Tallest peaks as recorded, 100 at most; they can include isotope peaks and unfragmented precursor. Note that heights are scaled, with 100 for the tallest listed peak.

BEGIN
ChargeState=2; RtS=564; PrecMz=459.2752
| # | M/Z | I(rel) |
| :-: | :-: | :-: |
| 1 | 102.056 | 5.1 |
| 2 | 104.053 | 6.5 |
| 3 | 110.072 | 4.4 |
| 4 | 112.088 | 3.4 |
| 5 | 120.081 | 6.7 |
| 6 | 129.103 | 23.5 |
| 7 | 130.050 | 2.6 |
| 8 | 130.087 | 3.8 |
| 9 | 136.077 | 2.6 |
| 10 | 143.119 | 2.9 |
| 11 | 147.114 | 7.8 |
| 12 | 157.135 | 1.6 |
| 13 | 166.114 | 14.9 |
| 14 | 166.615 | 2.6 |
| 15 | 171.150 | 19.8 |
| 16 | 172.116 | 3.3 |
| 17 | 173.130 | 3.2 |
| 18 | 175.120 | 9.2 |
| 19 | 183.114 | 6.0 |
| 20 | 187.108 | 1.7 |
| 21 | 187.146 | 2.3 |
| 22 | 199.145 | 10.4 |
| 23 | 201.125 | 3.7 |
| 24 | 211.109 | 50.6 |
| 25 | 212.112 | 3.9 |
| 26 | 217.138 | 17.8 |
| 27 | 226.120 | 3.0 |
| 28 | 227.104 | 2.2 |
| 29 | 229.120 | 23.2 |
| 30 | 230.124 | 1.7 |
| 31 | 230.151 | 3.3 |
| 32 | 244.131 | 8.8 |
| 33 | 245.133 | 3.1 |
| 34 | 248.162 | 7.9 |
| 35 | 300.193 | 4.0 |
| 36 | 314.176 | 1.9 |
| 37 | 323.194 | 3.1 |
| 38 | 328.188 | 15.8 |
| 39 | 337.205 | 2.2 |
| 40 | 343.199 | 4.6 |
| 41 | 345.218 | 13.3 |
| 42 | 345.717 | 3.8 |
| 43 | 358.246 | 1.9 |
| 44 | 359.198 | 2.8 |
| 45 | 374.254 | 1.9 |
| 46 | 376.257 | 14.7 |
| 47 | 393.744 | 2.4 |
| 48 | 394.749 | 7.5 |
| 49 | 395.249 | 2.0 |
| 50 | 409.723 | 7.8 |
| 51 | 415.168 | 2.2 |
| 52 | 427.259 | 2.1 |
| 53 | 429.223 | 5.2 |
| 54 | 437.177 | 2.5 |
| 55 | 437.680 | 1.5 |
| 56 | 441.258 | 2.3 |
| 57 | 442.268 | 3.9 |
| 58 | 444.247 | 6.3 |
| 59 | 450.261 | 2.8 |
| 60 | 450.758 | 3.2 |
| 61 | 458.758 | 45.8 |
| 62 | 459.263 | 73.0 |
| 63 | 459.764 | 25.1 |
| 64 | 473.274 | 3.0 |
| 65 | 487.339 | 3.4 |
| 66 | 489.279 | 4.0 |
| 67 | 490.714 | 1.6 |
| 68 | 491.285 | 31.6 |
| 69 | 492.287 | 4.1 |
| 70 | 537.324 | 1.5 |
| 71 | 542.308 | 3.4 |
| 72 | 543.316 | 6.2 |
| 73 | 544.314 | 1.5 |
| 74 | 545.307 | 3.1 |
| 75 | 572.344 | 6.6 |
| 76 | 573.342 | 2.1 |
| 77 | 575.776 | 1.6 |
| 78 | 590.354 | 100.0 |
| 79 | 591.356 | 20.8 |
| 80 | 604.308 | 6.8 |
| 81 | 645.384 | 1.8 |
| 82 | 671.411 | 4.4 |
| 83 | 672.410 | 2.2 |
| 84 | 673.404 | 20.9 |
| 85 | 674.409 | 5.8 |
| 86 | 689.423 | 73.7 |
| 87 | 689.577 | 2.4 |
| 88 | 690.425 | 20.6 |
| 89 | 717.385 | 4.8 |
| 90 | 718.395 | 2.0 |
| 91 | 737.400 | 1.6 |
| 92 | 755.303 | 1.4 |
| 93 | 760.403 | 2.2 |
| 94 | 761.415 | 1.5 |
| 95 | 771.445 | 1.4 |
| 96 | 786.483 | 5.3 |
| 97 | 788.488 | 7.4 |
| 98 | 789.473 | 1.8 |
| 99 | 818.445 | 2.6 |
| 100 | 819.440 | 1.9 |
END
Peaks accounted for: 147.11 = y1 +K, 248.16 = y2 +T, 376.26 = y3 +K, 491.29 = y4 +D, 590.35 = y5 +V, 689.42 = y6 +V, 345.22 = y6++, 788.49 = y7 +V, 394.75 = y7++, 130.05 = b1 +[+42.0106]-S, 229.12 = b2 +V, 328.19 = b3 +V, 427.26 = b4 +V, 129.10 = y1-H2O, 130.09 = y1-NH3, 230.15 = y2-H2O, 358.25 = y3-H2O, 473.27 = y4-H2O, 572.34 = y5-H2O, 671.41 = y6-H2O, 211.11 = b2-H2O, 102.06 = a1, 201.13 = a2, 300.19 = a3, 450.76 = prec-NH3++, 171.15 = internal VV-CO, 199.15 = internal VV, 244.13 = internal DK, 343.20 = internal VDK, 442.27 = internal VVDK, 444.25 = internal VDKT, 212.11 = b2-H2O M+1, 230.12 = b2 M+1, 245.13 = internal DK M+1, 345.72 = y6++ M+1, 395.25 = y7++ M+1, 492.29 = y4 M+1, 591.36 = y5 M+1, 672.41 = y6-H2O M+1, 690.43 = y6 M+1
Putative peptide: [+42.0106]-SVVVDKTK
Estimated confidence: strong, 90%
Mass error: +14.0 ppm; Matched intensity: 59%; Neutral mass: 916.536 Da; Order not fixed by the main ion series: none

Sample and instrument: The sample was sourced from Acididesulfobacillus acetoxydans. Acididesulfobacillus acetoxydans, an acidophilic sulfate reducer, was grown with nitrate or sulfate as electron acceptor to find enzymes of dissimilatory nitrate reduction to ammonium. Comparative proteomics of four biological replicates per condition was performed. Proteins were proteolysed with trypsin. MS/MS on Orbitrap Exploris 480, fragmentation by HCD.